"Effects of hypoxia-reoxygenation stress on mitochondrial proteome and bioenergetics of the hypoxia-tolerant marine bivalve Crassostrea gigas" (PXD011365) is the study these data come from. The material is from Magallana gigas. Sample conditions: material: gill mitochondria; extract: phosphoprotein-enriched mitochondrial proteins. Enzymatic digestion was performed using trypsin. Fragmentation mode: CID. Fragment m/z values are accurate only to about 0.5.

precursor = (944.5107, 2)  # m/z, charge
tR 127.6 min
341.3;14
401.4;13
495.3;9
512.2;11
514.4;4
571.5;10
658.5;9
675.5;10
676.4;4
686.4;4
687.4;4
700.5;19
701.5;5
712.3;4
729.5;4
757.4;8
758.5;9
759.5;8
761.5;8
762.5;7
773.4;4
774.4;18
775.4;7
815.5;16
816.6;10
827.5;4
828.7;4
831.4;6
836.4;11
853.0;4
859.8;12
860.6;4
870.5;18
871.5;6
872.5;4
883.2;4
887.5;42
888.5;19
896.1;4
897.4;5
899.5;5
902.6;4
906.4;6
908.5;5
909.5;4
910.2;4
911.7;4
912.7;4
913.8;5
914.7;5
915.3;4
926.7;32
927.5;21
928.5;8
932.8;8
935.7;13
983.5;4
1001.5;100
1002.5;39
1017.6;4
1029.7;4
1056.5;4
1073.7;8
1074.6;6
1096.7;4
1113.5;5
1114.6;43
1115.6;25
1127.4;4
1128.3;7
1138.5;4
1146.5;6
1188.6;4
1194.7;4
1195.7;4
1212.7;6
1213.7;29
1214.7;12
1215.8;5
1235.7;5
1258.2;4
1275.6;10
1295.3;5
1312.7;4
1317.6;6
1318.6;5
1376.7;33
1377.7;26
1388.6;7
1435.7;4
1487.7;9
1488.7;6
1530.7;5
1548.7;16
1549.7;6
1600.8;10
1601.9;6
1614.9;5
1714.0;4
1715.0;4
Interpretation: GIQNVYVLGEDEGLILR - 99%
Modified residues: none
Chemical formula: C84H138N22O27
Precursor mass error: -1.8 ppm
Intensity explained: 64%
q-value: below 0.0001
Observed mass: 1887.007 Da
Order not fixed by the main ion series: G1-I2, Q3-V5, G9-E10
Interpreted peaks: y9 1001.5, y10 1114.6, b8 887.5, y9 iso1 1002.5, y12 1376.7, y11 1213.7, y12 iso1 1377.7, y10 iso1 1115.6, y6 700.5, b8 iso1 888.5, b8-NH3 870.5, b7 774.4, y7 815.5, p-H2O²⁺ 935.7, y3 401.4, y11 iso1 1214.7, y15²⁺ 859.8, b5 512.2, b15 1600.8, y5 571.5, y7 iso1 816.6, b6 675.5, b5-NH3 495.3, b14 1487.7, b7-NH3 757.4, b10 1073.7, b7 iso1 775.4, b14 iso1 1488.7, b15 iso1 1601.9, b12 1317.6, b10 iso1 1074.6, b8-NH3 iso1 871.5, b12 iso1 1318.6, y6 iso1 701.5, b6 iso1 676.4, b10-NH3 1056.5, b16 1714.0, y4 514.4, y9-H2O 983.5, b16 iso1 1715.0, b11 1188.6, y10-H2O 1096.7